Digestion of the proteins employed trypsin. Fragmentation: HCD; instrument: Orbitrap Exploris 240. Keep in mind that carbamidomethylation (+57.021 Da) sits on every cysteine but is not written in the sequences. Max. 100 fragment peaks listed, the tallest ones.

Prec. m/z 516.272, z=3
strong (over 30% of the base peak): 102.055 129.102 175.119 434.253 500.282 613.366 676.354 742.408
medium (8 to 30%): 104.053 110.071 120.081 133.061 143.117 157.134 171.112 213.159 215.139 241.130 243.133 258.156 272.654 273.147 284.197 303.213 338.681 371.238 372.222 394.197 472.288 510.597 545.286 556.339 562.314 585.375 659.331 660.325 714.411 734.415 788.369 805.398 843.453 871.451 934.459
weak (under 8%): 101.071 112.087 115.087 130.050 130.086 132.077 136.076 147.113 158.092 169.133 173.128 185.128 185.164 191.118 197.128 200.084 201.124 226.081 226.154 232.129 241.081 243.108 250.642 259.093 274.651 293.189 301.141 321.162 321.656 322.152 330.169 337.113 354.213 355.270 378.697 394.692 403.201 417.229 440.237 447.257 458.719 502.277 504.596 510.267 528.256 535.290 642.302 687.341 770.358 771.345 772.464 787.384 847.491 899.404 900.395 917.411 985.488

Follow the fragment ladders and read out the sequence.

A neutral mass of 1545.794 Da follows from the precursor at m/z 516.272 with charge 3+.

y series (read from the C-terminus; start 19.018, water plus a proton):
y1 175.119: +156.101 = R
y2 303.213: +128.094 = K
y3 434.253: +131.040 = M
y4 562.314: +128.061 = Q
y5 676.354: +114.040 = N
y6 805.398: +129.044 = E
From the final y ion to the whole peptide (MH+): 741.40 = an open gap

The b ions, taken from the N-terminus, build up from a proton (1.007):
b2 258.156: +257.149 = a gap, perhaps E + K, or R + T
b3 371.238: +113.082 = L/I
b4 500.282: +129.044 = E
b5 613.366: +113.084 = L/I
b6 742.408: +129.042 = E
b7 871.451: +129.043 = E
b8 985.488: +114.037 = N

What the steps support is {257.149}LELEENQMKR; they leave the rest open. Read L as L or I.

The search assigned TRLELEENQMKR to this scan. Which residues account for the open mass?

257.149: TR, 257.149 by calculation
Calculated mass 1545.793 Da; observed 1545.794 Da.

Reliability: very strong
Peak assignments: 500.282 b4 | 102.055 immonium E | 613.366 b5 | 742.408 b6 | 175.119 y1 | 434.253 y3 | 676.354 y5 | 659.331 y5-NH3 | 562.314 y4 | 871.451 b7 | 805.398 y6 | 303.213 y2 | 510.597 precursor-NH3^3+ | 714.411 a6 | 788.369 y6-NH3 | 545.286 y4-NH3 | 241.130 b2-NH3 | 585.375 a5 | 472.288 a4 | 215.139 internal-LE-CO | 338.681 y5^2+ | 273.147 y4-NH3^2+ | 243.133 internal-LE | 843.453 a7 | 394.197 y6-H2O^2+ | 258.156 b2 | 371.238 b3 | 104.053 immonium M | 330.169 y5-NH3^2+ | 985.488 b8 | 101.071 immonium Q | 112.087 immonium R-NH3 | 917.411 y7-NH3 | 243.108 internal-NQ | 394.692 y6-NH3^2+ | 403.201 y6^2+ | 417.229 y3-NH3 | 354.213 b3-NH3 | 241.081 internal-EE-H2O | 510.267 precursor-H2O^3+ | 259.093 internal-EE | 158.092 y1-NH3 | 250.642 b4^2+ | 787.384 y6-H2O | 458.719 y7-H2O^2+